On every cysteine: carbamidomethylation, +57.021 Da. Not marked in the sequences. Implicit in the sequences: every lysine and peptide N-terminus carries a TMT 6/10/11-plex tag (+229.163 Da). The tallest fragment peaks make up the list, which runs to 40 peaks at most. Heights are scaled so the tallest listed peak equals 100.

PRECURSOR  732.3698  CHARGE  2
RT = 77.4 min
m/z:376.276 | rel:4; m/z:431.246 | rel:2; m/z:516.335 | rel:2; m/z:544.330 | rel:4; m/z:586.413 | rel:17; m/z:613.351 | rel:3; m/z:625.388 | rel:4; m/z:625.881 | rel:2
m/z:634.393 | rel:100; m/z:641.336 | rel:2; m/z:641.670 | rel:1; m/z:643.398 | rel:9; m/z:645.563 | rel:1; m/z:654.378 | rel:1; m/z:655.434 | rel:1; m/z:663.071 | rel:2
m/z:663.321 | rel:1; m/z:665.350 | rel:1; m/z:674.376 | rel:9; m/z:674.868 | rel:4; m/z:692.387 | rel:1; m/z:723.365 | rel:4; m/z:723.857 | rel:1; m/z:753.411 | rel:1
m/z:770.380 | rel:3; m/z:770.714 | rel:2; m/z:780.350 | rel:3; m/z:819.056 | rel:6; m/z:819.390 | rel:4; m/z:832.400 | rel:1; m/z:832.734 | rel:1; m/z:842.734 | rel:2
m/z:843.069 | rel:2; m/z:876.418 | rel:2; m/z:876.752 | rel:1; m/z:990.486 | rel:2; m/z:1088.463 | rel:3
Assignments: 376.276 y1 | 431.246 b2 | 516.335 a3 | 544.330 b3 | 586.413 y3 | 613.351 b4-98 | 655.434 y4-98 | 723.365 prec-18^2 | 723.857 prec-17^2 | 753.411 y4 | 780.350 b5-98 | 990.486 b7-98 | 1088.463 b7
Peptide matches:
1) SNLS[+79.9663]S[+79.9663]PIK [99%]
Chemical formula: C52[13C]8H106N12[15N]2O23P2; Theoretical neutral mass: 1462.7240 Da; Intensity explained: 22%; Bonds covered: 5 of 7; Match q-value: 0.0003; Taxon: Plasmodium falciparum; Residues the ladder does not order: S1-N2, P6-I7

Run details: The analysed material came from Plasmodium falciparum 3D7. Conditions of this sample: strain: 3D7 DiCre PP7-HA:loxP; material: schizonts (saponin-lysed parasite pellet); medium: RPMI 1640 with Albumax II in human erythrocytes; extract: SMOAC phosphopeptide enrichment, basic reversed-phase fractionation; tmt channels: vehicle (DMSO) vs rapamycin-induced PP7 disruption, 5 each; fraction: fraction 4. Digestion enzyme: trypsin. Instrument: Orbitrap Eclipse; fragmentation: CID.